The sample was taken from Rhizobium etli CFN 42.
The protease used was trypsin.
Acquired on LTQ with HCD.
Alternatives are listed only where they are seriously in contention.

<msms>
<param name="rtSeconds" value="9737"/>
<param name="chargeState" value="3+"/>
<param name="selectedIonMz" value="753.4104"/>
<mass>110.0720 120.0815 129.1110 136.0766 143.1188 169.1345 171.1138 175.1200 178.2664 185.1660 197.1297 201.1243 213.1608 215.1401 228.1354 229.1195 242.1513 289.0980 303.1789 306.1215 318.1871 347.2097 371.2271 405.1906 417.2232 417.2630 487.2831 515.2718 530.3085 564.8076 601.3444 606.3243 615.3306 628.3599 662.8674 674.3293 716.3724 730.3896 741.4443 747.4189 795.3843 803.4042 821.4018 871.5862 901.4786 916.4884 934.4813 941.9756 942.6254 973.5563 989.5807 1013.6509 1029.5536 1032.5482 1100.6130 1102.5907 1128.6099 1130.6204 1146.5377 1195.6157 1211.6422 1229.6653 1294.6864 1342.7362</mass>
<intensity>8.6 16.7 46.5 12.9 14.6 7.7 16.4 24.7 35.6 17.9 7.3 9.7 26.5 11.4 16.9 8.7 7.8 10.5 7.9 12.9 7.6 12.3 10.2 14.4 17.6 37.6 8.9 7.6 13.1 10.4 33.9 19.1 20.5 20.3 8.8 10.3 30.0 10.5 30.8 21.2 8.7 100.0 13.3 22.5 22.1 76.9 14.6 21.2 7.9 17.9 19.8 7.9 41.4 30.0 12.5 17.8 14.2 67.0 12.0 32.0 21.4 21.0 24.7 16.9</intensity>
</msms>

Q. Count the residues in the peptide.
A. Peptide length = 19 residues.

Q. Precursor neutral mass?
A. Result 2257.209 Da; calc: (m/z − 1.00728) × 3.

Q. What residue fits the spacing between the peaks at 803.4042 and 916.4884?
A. Peak-to-peak difference 113.0842; matches leucine or isoleucine (L/I), residue mass 113.0841.

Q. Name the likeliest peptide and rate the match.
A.
1. RFLPNLC(+57.02)QVTLISDALNQR (secure)

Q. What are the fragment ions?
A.
175.1200: y(1)
303.1789: y(2)
417.2232: y(3)
530.3085: y(4)
601.3444: y(5)
716.3724: y(6)
803.4042: y(7)
916.4884: y(8)
1130.6204: y(10)
417.2630: b(3)
628.3599: b(5)
741.4443: b(6)
371.2271: b(6) 2+
901.4786: b(7)
515.2718: b(8) 2+
1128.6099: b(9)
564.8076: b(9) 2+
615.3306: b(10) 2+
1342.7362: b(11)
1211.6422: b(10)-H2O
606.3243: b(10)-H2O 2+
662.8674: b(11)-H2O 2+
1100.6130: a(9)
197.1297: int. TL-H2O
201.1243: int. VT
215.1401: int. TL
228.1354: int. NL
289.0980: int. C(+57.02)Q
120.0815: imm. F

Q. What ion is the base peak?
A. The ion y(7) accounts for m/z 803.4042: the last 7 residues (SDALNQR), charge 1+.

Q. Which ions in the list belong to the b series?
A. b3, b5, b6, b7, b8, b9, b10 and b11.